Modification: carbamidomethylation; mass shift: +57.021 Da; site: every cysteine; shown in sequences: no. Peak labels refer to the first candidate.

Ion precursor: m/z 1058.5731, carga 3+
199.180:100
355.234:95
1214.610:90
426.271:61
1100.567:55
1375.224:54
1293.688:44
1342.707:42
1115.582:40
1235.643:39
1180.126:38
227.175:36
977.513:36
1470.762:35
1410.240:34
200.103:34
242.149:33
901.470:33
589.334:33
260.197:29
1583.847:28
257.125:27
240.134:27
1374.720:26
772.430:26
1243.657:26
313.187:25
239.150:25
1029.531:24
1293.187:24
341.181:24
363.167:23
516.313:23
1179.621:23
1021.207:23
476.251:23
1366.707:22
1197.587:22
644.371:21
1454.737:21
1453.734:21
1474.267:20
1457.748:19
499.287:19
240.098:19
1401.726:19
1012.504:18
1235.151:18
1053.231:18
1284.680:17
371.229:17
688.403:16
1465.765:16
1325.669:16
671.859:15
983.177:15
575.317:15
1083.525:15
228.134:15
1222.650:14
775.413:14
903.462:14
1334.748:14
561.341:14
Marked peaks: {"260.197": "y2", "516.313": "y4", "644.371": "y5", "772.430": "y6", "901.470": "y7", "1029.531": "y8", "1100.567": "y9", "1214.610": "y10", "1342.707": "y11", "671.859": "y11++", "1470.762": "y12", "1583.847": "y13", "1115.582": "y18++", "1179.621": "y19++", "1243.657": "y20++", "1293.187": "y21++", "1374.720": "y22++", "1410.240": "y23++", "1474.267": "y24++", "983.177": "y24+++", "227.175": "b2", "355.234": "b3", "426.271": "b4", "589.334": "b5", "688.403": "b6", "1334.748": "b11", "1457.748": "b24++", "371.229": "y3-NH3", "499.287": "y4-NH3", "1012.504": "y8-NH3", "1197.587": "y10-NH3", "1325.669": "y11-NH3", "1453.734": "y12-NH3", "1235.151": "y20-NH3++", "1284.680": "y21-NH3++", "1401.726": "y23-NH3++", "1465.765": "y24-NH3++", "199.180": "a2", "561.341": "a5", "200.103": "QA internal", "228.134": "VQ internal", "242.149": "IQ internal", "257.125": "QQ internal", "313.187": "IQA internal", "363.167": "QAY internal", "476.251": "IQAY internal", "1180.126": "y19++ isotope", "1235.643": "y20-NH3++ isotope", "1293.688": "y21++ isotope", "1375.224": "y22++ isotope", "1454.737": "y12-NH3 isotope"}
Top hit: LIQAYVQKYNLQQLQKNAQEQQQQLK
P(correct): 0.99
Alternative assignments: none
Modifications: none; Formula: C140H229N41O43; Calculated monoisotopic mass: 3172.6993 Da; Intensity explained: 86%; Cleavages seen: 19 of 25; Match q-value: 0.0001; Residues whose order the peaks leave open: Y9-L11, L25-K26

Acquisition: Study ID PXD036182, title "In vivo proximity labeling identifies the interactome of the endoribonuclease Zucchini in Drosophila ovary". The sample is from Drosophila melanogaster. Sample conditions: material: ovary; genotype: transgenic Zucchini-TurboID; treatment: bait: Zucchini-TurboID; extract: streptavidin-enriched biotinylated peptides. For digestion, trypsin was used. Fragmentation: HCD; instrument: Orbitrap Eclipse.